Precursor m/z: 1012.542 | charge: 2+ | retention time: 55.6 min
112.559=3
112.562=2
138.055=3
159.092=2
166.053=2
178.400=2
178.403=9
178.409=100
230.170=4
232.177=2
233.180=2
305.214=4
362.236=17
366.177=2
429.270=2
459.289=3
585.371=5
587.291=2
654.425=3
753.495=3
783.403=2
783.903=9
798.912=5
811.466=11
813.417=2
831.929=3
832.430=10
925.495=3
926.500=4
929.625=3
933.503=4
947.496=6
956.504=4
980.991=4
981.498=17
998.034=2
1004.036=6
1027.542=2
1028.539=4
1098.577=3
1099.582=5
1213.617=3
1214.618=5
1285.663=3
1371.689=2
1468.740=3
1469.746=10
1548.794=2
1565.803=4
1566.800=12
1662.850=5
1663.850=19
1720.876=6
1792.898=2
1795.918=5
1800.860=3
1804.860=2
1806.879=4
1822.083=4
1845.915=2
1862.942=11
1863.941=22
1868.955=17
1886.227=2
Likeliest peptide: [TMTpro]-GPPPSWASEPERPSIL [very strong]
Theoretical neutral mass: 2023.0699 Da
Explained intensity: 20%
Bonds covered: 9 of 15
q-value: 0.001
Protein match: Protein PRRC2C (PRRC2C, Q9Y520)
Protein's organism: Homo sapiens
Peptide ends: one end was not made by the enzyme
Order not fixed by the main ion series: S5-W6, S8-E9, P10-E11, P13-L16
Peak assignments: b1 (362.236), y7 (811.466), prec-17^2+ (1004.036), y15 (1662.850), y5 (585.371), b6 (926.500), intact tag (305.214), y14 (1565.803), y13 (1468.740), b9 (1213.617), b2 (459.289), y10 (1098.577), y15^2+ (831.929), y12 (1371.689), y9 (1027.542), y4 (429.270), immonium W (159.092), y14^2+ (783.403)

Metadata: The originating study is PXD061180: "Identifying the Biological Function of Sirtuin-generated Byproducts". This one is from Homo sapiens. Experimental condition: strain: HCT116; material: cell lysate; extract: soluble fraction after 48-58 °C heat gradient; multiplexed treatments: water control, O-acetyl-ADP-ribose, ADP-ribose, nicotinamide, NAD, AMP (1 mM each). Protease for the digest: trypsin. Fragmentation was carried out by HCD, with Orbitrap Fusion Lumos as the instrument.